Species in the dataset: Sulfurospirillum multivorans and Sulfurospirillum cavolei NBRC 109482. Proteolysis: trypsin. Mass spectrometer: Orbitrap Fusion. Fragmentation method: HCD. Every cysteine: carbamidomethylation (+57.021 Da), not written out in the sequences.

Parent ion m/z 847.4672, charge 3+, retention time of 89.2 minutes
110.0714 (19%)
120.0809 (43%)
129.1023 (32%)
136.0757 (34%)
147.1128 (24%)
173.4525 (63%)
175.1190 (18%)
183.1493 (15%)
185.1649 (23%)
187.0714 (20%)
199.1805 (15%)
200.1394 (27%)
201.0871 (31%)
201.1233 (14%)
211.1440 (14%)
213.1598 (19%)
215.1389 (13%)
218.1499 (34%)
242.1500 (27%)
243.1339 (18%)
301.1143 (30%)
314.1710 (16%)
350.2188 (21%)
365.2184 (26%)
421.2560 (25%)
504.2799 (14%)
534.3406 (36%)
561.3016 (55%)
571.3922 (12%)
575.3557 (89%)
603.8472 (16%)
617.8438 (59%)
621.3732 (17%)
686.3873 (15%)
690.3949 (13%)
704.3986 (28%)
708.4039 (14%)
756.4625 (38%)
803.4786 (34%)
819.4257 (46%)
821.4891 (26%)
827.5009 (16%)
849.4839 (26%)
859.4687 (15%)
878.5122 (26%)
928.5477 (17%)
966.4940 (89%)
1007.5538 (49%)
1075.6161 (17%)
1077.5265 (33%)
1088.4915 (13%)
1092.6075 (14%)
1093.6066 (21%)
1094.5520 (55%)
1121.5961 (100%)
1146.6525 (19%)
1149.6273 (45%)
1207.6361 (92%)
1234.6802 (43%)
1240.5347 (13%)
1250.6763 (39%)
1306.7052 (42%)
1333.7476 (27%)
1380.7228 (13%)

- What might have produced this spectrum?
  VLHAISSLGENIVIQFDEPLFAK (prob. 99%)

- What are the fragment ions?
  - imm H, 110.0714
- imm F, 120.0809
- y1-H2O, 129.1023
- y1, 147.1128
- int(PL-CO), 183.1493
- a2, 185.1649
- int(GE), 187.0714
- y2-H2O, 200.1394
- y2-NH3, 201.1233
- int(PL), 211.1440
- b2, 213.1598
- y2, 218.1499
- int(IQ), 242.1500
- int(GEN), 301.1143
- b3, 350.2188
- y3, 365.2184
- b4, 421.2560
- b10 2+, 504.2799
- b5, 534.3406
- b11 2+, 561.3016
- y5, 575.3557
- b12 2+, 617.8438
- b6, 621.3732
- y6-H2O, 686.3873
- b7-H2O, 690.3949
- y6, 704.3986
- b7, 708.4039
- b8-H2O, 803.4786
- y7, 819.4257
- b8, 821.4891
- b9, 878.5122
- y8, 966.4940
- b10, 1007.5538
- y9-NH3, 1077.5265
- a11, 1093.6066
- y9, 1094.5520
- b11, 1121.5961
- y10, 1207.6361
- b12, 1234.6802
- y11, 1306.7052
- b13, 1333.7476

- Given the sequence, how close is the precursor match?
  Error +4.4 ppm vs. calculated m/z 847.4635.

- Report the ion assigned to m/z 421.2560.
  The ion at m/z 421.2560 is b4, corresponding to the first 4 residues (VLHA), charge 1+.

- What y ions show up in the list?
  y1, y2, y3, y5, y6, y7, y8, y9, y10 and y11.